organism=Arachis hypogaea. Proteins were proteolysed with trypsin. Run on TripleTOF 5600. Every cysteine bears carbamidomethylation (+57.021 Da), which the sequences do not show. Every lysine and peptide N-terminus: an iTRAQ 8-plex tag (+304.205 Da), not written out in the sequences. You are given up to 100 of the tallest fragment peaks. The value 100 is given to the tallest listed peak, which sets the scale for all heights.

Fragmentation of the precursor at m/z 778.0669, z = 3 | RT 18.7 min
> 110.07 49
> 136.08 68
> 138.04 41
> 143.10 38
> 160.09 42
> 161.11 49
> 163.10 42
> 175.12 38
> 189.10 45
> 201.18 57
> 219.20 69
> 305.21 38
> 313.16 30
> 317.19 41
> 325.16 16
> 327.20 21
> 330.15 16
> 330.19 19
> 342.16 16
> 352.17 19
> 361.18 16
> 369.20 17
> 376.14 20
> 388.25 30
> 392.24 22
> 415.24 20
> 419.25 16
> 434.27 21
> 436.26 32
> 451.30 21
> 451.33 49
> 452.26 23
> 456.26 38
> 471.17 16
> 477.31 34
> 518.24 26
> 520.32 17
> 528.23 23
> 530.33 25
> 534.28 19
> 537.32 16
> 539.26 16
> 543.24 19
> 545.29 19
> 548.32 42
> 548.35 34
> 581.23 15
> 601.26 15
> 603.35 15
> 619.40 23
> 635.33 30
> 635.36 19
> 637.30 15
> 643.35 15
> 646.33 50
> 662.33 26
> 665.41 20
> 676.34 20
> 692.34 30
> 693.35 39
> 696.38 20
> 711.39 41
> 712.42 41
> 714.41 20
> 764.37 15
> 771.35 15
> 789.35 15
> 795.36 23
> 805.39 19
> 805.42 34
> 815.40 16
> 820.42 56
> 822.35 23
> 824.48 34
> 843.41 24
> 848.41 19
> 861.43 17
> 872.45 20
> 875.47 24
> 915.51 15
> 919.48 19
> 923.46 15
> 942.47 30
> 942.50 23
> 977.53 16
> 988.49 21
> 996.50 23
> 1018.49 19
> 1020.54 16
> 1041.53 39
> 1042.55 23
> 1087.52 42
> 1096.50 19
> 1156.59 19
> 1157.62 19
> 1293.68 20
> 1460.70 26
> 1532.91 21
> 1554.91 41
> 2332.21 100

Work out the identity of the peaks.
175.12: y1, 635.33: y5, 692.34: y6, 805.42: y7, 942.47: y8, 1041.53: y9, 1156.59: y10, 711.39: b4, 824.48: b5, 646.33: b9 2+, 530.33: b3-H2O, 2332.21: parent, 110.07: imm H, 136.08: imm Y, 305.21: tag ion

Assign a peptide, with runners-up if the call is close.
TAAYISQHDVHIGEMTVR, firm, 99%